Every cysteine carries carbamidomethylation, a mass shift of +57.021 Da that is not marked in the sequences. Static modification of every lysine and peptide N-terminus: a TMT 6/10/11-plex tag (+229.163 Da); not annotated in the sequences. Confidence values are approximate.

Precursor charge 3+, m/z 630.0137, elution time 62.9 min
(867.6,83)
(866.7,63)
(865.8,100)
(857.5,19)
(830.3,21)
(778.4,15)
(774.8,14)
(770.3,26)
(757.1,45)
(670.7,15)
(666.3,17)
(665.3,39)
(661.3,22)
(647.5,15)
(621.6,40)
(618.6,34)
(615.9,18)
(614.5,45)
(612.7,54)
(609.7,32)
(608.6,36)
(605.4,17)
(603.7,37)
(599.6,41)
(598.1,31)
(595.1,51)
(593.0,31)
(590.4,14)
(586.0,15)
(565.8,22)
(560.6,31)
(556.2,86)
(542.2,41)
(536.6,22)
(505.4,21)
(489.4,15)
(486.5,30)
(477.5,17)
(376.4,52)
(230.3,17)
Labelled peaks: 376.4 y1 +K, 505.4 y2 +E, 665.3 y3 +C, 778.4 y4 +I, 556.2 b5++, 612.7 b6++ +I, 757.1 b8++ +CE, 666.3 y3 isotope
Plausible peptides: {"KFSCEICEK": "very likely"}
Modifications: only the fixed ones; Molecular formula: C74[13C]12H141N16[15N]3O23S2; Error: -0.5 ppm; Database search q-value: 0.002; Order not shown by the fragments: K1-E5

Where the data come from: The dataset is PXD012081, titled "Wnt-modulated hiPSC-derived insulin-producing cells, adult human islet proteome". Sample: Homo sapiens. Sample conditions: run type: fraction series; material: hiPSC-derived pancreatic endocrine cells and adult pancreatic islets (mixed in TMT pool); extract: basic pH reversed-phase peptide fraction. Cleaved with trypsin. Data were collected with CID fragmentation on Orbitrap Fusion. Fragment m/z values are accurate only to about 0.5.